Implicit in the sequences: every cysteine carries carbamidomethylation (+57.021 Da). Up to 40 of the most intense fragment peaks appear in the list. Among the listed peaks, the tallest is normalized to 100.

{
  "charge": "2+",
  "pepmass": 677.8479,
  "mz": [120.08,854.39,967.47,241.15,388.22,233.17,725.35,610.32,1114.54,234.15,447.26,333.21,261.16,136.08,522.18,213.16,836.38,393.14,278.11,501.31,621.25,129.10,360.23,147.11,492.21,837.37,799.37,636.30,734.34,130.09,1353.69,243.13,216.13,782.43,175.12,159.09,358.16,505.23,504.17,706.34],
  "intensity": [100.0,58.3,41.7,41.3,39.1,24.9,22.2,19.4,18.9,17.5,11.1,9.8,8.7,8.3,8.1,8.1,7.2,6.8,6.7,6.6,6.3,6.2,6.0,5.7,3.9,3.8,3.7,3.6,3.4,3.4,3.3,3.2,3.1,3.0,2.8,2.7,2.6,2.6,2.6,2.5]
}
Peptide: [+27.9949]-VIFLEDYNVSK
Certainty: 0.90
Runners-up: none found
Molecular formula: C63H95N13O20 | Calculated mass: 1353.6816 Da | Explained intensity: 94% | Protein: Alpha-1,4 glucan phosphorylase (SMACR_09126, A0A8S8ZGG3) | Protein positions: 697-707 | Species: Sordaria macrospora
Peak labels:
120.08 imm(F)
129.10 y1-H2O
130.09 y1-NH3
136.08 imm(Y)
147.11 y1
213.16 a2
216.13 y2-H2O
233.17 internal IF-CO
234.15 y2
241.15 b2
243.13 internal LE
261.16 internal IF
278.11 internal YN
333.21 y3
358.16 internal LED
360.23 a3
388.22 b3
393.14 internal DYN
447.26 y4
492.21 internal DYNV
501.31 b4
505.23 internal FLED
522.18 internal EDYN
610.32 y5
725.35 y6
836.38 y7-H2O
837.37 y7-NH3
854.39 y7
967.47 y8
1114.54 y9

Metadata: Sample origin: Sordaria macrospora. Recorded for this sample: material: mycelium; medium: biomalt maize medium (BMM), liquid; time: 3 days growth; extract: anti-TagRFP-T pulldown, in-gel tryptic digest. The proteins had been digested by trypsin. Tandem mass spectra were obtained on Q Exactive HF. Charge deconvolution was applied to those fragments whose charge was readable.